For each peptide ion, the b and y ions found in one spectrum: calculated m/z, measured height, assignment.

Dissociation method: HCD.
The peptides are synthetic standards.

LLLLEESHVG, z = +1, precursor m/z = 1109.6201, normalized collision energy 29
227.175 [16%] b2 | 312.167 [37%] y3 | 340.259 [16%] b3 |
399.199 [34%] y4 | 528.241 [26%] y5 | 657.284 [19%] y6 |
711.429 [9%] b6 | 770.368 [20%] y7 | 798.461 [17%] b7 |
883.452 [13%] y8 | 935.520 [67%] b8 | 1034.588 [100%] b9

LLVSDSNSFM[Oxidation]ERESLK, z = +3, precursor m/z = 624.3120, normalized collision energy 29
147.113 [11%] y1 | 227.175 [49%] b2 | 260.197 [3%] y2 |
326.244 [3%] b3 | 347.229 [3%] y3 | 454.729 [1%] y7 2+ |
571.779 [3%] y9 2+ | 615.335 [6%] b6 | 628.801 [2%] y10 2+ |
632.373 [3%] y5 | 672.317 [19%] y11 2+ | 698.332 [4%] b12 2+ |
729.830 [14%] y12 2+ | 761.415 [2%] y6 | 773.346 [69%] y13 2+ |
822.880 [100%] y14 2+ | 862.912 [2%] b15 2+ | 879.422 [16%] y15 2+ |
908.451 [3%] y7 | 1055.519 [2%] y8 | 1142.551 [2%] y9

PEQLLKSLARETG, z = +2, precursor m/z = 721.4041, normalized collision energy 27
177.087 [2%] y2 | 227.103 [26%] b2 | 355.161 [75%] b3 |
462.231 [11%] y4 | 468.245 [58%] b4 | 533.268 [22%] y5 |
544.327 [2%] y10 2+ | 568.843 [18%] b10 2+ | 581.329 [40%] b5 |
608.356 [57%] y11 2+ | 633.364 [20%] b11 2+ | 646.352 [24%] y6 |
672.878 [33%] y12 2+ | 683.888 [29%] b12 2+ | 709.424 [16%] b6 |
733.384 [100%] y7 | 796.456 [7%] b7 | 861.479 [89%] y8 |
909.540 [5%] b8 | 974.563 [58%] y9 | 980.578 [6%] b9 |
1087.647 [26%] y10 | 1215.706 [14%] y11 | 1344.748 [4%] y12